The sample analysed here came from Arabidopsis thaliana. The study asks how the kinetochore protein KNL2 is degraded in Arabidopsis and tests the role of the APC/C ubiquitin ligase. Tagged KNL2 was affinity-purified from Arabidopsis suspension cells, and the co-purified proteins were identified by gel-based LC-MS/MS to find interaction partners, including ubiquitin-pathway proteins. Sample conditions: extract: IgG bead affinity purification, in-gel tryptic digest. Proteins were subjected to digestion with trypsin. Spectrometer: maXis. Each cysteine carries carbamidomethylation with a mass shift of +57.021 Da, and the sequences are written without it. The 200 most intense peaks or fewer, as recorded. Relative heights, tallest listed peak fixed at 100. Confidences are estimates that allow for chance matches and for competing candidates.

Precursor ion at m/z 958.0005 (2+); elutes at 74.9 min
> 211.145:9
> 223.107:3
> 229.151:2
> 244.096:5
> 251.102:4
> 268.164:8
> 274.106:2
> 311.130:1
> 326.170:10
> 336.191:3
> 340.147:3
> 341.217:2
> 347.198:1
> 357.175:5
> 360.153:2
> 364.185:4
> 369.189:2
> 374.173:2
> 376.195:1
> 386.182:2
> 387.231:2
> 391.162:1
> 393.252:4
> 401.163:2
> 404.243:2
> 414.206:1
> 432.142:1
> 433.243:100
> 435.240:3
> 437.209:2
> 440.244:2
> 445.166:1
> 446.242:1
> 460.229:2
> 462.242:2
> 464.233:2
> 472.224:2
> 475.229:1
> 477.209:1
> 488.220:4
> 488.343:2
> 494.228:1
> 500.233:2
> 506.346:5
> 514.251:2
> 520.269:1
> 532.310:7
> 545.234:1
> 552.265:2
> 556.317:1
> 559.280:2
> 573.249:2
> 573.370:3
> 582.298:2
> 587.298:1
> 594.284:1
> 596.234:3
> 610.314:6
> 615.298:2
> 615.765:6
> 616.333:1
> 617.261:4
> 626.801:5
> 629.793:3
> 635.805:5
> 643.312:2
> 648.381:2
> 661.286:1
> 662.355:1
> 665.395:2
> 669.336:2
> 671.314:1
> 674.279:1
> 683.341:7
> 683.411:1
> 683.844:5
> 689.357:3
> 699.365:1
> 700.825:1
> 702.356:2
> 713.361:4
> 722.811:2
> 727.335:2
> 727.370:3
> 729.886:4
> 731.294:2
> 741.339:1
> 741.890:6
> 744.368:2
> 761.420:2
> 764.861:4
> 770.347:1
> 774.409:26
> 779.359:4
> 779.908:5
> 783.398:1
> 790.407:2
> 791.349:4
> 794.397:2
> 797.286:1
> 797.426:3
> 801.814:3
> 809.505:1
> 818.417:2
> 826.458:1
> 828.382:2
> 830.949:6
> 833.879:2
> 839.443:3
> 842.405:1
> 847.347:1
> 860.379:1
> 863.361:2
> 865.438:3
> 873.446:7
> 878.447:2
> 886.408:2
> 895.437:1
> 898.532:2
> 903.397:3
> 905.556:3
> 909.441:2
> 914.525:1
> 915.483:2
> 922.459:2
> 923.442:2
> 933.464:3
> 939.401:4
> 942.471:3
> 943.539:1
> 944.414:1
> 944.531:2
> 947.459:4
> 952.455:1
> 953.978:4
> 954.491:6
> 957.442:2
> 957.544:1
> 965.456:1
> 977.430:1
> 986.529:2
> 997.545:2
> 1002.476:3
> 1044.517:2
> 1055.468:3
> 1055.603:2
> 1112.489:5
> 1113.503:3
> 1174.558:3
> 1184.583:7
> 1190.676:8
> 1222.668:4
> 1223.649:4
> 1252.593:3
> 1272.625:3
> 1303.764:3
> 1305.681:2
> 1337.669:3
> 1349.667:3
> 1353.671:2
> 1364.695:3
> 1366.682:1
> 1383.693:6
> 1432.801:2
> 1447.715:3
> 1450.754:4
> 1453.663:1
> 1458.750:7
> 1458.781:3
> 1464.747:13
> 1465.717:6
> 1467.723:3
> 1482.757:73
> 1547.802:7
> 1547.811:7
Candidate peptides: {"SPIPNTPSFNQSLVPLGF": 0.85}
PTMs: none
Elemental formula: C89H135N21O26
Mass error: -1.2 ppm
Matched intensity: 34%
Bonds covered: 6 of 17
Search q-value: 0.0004
Peptide ends: one end was not made by the enzyme
Order not fixed by the main ion series: S1-T6, P7-S8, F9-L13, G17-F18
Labelled peaks:
433.243 y4
1482.757 b14
1464.747 b14-H2O
268.164 internal PLG
532.310 y5
610.314 b6
1383.693 b13
1465.717 b14-NH3
223.107 y2
336.191 y3
1252.593 b12-H2O
689.357 b7-H2O
1305.681 y12
794.397 b8
477.209 internal SFNQ